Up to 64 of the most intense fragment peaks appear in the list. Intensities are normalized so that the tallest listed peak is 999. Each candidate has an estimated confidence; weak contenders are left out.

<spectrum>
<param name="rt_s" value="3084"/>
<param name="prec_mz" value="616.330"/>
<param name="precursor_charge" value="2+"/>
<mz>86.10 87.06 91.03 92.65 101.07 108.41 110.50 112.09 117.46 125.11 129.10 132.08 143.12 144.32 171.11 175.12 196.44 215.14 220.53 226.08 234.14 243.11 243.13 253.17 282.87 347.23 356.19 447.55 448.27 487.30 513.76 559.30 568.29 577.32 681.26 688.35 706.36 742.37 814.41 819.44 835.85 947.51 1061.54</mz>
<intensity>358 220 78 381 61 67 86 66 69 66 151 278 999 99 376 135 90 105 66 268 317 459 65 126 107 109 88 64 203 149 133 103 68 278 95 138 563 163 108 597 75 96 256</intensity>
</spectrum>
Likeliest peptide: AVNQLEETLSK
Certainty: uncertain, 50%
Other candidates: AVNQLEETISK (uncertain, 50%)
Measured neutral mass: 1230.645 Da
Matched peaks for the leading candidate: [(234.14, "y2+"), (347.23, "y3+"), (448.27, "y4+"), (577.32, "y5+"), (706.36, "y6+"), (819.44, "y7+"), (947.51, "y8+"), (1061.54, "y9+"), (171.11, "b2+"), (129.10, "y1-H2O+"), (559.30, "y5-H2O+"), (688.35, "y6-H2O+"), (143.12, "a2+"), (215.14, "int. TL"), (243.11, "int. NQ"), (243.13, "int. LE"), (356.19, "int. NQL"), (86.10, "imm. L/I"), (87.06, "imm. N"), (101.07, "imm. Q")]

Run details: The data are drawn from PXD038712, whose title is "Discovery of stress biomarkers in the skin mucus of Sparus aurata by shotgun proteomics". The sample was taken from Sparus aurata. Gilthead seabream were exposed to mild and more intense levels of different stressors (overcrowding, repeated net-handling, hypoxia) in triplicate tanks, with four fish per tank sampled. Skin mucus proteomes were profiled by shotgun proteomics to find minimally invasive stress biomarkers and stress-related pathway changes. Sample conditions: material: skin mucus; treatment: hypoxia. Protein cleavage by trypsin. Note that the instrument was Q Exactive.